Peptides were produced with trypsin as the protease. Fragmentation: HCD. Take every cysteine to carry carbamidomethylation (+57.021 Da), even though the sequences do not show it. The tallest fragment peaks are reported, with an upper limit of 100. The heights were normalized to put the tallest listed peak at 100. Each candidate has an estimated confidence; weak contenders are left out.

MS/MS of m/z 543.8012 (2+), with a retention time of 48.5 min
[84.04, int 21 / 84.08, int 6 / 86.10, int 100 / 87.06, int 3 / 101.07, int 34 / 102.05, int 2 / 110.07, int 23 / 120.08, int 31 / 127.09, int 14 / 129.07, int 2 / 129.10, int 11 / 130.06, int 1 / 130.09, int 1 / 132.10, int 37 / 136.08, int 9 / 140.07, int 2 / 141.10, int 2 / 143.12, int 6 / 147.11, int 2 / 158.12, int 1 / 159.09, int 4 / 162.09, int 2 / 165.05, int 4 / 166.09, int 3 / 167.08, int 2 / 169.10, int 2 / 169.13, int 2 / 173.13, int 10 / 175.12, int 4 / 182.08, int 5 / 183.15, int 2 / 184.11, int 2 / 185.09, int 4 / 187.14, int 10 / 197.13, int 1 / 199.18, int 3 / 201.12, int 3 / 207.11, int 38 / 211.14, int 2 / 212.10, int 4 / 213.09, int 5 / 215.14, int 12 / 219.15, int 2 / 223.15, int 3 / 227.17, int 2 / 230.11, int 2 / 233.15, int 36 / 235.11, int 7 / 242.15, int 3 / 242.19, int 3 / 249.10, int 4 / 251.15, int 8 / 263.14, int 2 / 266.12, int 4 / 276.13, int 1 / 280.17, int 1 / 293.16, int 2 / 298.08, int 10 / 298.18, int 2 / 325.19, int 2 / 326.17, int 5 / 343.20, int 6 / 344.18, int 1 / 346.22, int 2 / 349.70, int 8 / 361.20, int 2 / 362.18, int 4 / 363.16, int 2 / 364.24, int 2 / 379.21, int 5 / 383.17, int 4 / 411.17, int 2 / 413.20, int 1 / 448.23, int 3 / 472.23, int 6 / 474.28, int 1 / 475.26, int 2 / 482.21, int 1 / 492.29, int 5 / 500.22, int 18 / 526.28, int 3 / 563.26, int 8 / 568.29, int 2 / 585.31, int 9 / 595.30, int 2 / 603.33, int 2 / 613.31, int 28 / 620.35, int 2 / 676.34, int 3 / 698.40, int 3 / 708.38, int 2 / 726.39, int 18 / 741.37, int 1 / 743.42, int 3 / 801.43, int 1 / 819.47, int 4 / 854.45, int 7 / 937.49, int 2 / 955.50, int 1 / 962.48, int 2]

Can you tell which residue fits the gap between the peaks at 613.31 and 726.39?
gap=113.08; residue=leucine or isoleucine (L/I); residue mass=113.08

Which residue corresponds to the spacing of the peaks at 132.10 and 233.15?
The spacing comes out at 101.05. That corresponds to threonine (T), residue mass 101.05.

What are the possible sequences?
SFQHLLQTL
Reliability: firm

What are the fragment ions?
132.10 [y_1], 233.15 [y_2], 361.20 [y_3], 235.11 [b_2], 363.16 [b_3], 500.22 [b_4], 613.31 [b_5], 726.39 [b_6], 854.45 [b_7], 955.50 [b_8], 215.14 [y_2-H2O], 343.20 [y_3-H2O], 344.18 [y_3-NH3], 482.21 [b_4-H2O], 595.30 [b_5-H2O], 708.38 [b_6-H2O], 937.49 [b_8-H2O], 207.11 [a_2], 472.23 [a_4], 585.31 [a_5], 698.40 [a_6], 199.18 [internal-LL-CO], 212.10 [internal-QT-H2O], 223.15 [internal-HL-CO], 227.17 [internal-LL], 230.11 [internal-QT], 242.15 [internal-LQ], 251.15 [internal-HL], 266.12 [internal-QH], 276.13 [internal-FQ], 364.24 [internal-HLL], 379.21 [internal-QHL], 492.29 [internal-QHLL], 526.28 [internal-FQHL], 84.04 [imm Q-NH3], 86.10 [imm L/I], 101.07 [imm Q], 110.07 [imm H], 120.08 [imm F]